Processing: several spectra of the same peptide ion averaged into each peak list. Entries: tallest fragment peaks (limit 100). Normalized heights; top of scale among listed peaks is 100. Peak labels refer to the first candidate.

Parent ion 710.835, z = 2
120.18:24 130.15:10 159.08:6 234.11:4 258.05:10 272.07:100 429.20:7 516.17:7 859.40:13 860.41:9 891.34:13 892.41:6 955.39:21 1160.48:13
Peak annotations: 272.07: y2 | 516.17: y4 | 1160.48: y10 | 120.18: a1
Proposed sequence: M[Oxidation]LISISEDEDPR - good
Modifications: oxidation on M1; Theoretical neutral mass: 1419.6552 Da

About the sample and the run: The sample was taken from Zea mays. The fragmentation method was HCD. Fragment masses are of low resolution, good to about 0.5 m/z.